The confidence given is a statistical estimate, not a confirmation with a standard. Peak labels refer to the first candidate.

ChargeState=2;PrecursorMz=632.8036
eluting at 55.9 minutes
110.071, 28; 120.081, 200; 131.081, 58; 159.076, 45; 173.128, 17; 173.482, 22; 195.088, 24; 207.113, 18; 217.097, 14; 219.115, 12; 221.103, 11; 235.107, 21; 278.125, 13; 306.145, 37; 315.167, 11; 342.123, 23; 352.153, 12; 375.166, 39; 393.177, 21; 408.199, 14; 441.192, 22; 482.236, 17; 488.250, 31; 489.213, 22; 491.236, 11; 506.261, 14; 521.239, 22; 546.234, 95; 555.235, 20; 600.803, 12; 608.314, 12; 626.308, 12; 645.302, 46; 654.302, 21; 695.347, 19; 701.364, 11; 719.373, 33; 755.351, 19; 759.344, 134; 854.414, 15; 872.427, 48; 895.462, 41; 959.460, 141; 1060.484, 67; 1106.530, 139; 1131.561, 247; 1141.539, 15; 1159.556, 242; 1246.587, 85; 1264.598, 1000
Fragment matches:
y3 352.153
y4 489.213
y5 546.234
y6 645.302
y7 759.344
y8 872.427
y9 959.460
y10 1106.530
b2 159.076
b3 306.145
b4 393.177
b5 506.261
b7 719.373
b10 1060.484
b11 1159.556
y5-CH4SO 482.236
y7-CH4SO 695.347
y8-H2O 854.414
y9-CH4SO 895.462
b4-H2O 375.166
b5-H2O 488.250
b7-H2O 701.364
b11-H2O 1141.539
a2 131.081
a11 1131.561
parent-CH4SO^2 600.803
parent 1264.598
internal GH 195.088
internal FS-CO 207.113
internal FS-H2O 217.097
internal FS 235.107
internal SIN 315.167
internal GHM[Oxidation] 342.123
internal NVGH 408.199
internal VGHM[Oxidation] 441.192
imm(H) 110.071
imm(F) 120.081
Match: SAFSINVGHM[Oxidation]VS (confidence 0.99)
Calculated mass: 1263.5918 Da
Protein: Zinc finger protein 281 (ZNF281, Q9Y2X9)
Protein positions: 551-562
Organism: Homo sapiens
Neutral mass: 1263.593 Da

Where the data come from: The sample analysed here came from Homo sapiens. Sample conditions: run type: fraction series; strain: SK-N-MC expressing HLA-A*02:01; material: cells; health: Ewing sarcoma; treatment: untreated; extract: HLA class I peptides (bb7.2 immunoprecipitation); fraction: 3. Proteolytic digestion was not part of the sample preparation. MS instrument: Orbitrap Fusion.